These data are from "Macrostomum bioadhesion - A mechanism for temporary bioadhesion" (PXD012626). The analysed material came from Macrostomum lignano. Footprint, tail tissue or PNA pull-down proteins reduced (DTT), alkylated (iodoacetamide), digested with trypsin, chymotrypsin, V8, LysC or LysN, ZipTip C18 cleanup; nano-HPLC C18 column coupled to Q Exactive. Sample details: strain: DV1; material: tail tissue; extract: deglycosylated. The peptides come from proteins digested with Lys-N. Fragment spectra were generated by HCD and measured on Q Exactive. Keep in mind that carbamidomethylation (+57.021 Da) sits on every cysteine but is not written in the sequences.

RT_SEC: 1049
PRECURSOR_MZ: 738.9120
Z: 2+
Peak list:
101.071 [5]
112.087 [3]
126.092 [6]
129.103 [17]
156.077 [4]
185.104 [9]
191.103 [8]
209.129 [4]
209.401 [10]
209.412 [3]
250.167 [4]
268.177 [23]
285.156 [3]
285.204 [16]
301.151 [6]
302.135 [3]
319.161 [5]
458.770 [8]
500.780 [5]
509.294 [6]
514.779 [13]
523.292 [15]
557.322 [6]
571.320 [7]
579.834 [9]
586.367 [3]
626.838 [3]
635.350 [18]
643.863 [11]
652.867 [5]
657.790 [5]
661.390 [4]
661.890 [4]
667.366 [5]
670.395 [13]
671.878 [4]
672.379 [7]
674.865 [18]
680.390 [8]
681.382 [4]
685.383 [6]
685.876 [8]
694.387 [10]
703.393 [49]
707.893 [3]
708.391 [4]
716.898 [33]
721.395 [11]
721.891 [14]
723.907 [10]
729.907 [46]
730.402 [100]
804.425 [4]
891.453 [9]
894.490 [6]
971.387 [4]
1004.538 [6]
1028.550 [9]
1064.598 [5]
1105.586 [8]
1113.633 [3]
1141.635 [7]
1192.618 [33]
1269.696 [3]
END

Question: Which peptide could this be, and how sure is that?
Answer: KRSTISSREIQTA
How sure: 0.99
Could also be: n/a

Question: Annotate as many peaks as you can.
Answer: 101.071 [imm Q], 112.087 [imm R-NH3], 191.103 [y2], 268.177 [b2-NH3], 285.204 [b2], 301.151 [y3-H2O], 302.135 [y3-NH3], 319.161 [y3], 458.770 [b8^2], 514.779 [b9-NH3^2], 523.292 [b9^2], 571.320 [b10-NH3^2], 579.834 [b10^2], 586.367 [b5], 635.350 [b11-NH3^2], 643.863 [b11^2], 674.865 [y12^2], 685.383 [b12-H2O^2], 685.876 [b12-NH3^2], 694.387 [b12^2], 729.907 [precursor-H2O^2], 730.402 [precursor-NH3^2], 804.425 [y7], 891.453 [y8], 1004.538 [y9], 1028.550 [b9-NH3], 1105.586 [y10], 1141.635 [b10-NH3], 1192.618 [y11], 1269.696 [b11-NH3]

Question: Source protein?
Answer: Histone H2B (A0A1I8IDS8), residues 300 to 312; it is shared, with other genes numbering 8.